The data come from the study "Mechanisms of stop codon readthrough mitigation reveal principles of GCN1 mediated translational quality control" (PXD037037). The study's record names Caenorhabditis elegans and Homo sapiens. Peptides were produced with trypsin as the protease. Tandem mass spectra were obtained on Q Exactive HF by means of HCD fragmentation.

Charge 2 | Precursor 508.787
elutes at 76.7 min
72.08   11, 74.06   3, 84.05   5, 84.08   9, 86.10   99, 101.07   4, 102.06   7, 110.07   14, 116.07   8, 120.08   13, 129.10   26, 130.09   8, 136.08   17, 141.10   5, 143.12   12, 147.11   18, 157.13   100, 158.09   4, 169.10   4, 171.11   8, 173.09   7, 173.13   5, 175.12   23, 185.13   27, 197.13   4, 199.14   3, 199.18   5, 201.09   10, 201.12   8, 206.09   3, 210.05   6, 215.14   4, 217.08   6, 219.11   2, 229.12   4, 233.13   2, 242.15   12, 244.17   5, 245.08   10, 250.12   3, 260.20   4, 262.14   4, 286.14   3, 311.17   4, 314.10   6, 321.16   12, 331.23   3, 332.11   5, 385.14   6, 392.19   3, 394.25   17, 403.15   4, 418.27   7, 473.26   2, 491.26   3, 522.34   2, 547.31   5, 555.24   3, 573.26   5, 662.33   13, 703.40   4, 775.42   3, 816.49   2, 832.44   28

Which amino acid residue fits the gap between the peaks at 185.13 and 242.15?
A gap of 57.02 fits glycine (G), residue mass 57.02.

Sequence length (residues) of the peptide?
A total of 10 residues.

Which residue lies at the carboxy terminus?
The residue is lysine (K).

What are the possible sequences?
ALGIDESAIK - almost certain, 99%

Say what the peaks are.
{"y1": 147.11, "y2": 260.20, "y3": 331.23, "y4": 418.27, "y5": 547.31, "y6": 662.33, "y7": 775.42, "y8": 832.44, "b2": 185.13, "b3": 242.15, "y1-H2O": 129.10, "y1-NH3": 130.09, "a2": 157.13, "int(LG-CO)": 143.12, "int(LG)": 171.11, "int(ID-CO)": 201.12, "int(ES)": 217.08, "int(ID)": 229.12, "int(DE)": 245.08, "int(GID)": 286.14, "int(DES-H2O)": 314.10, "int(DES)": 332.11, "int(DESA)": 403.15, "Imm-E-H2O": 84.05, "Imm-K-NH3": 84.08, "Imm-L/I": 86.10, "Imm-E": 102.06}

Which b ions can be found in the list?
b2 and b3.

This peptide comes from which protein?
fumarate reductase (NADH) (CELE_F48E8.3, Q09567, Caenorhabditis elegans), residues 369 to 378.

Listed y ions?
y1, y2, y3, y4, y5, y6, y7 and y8.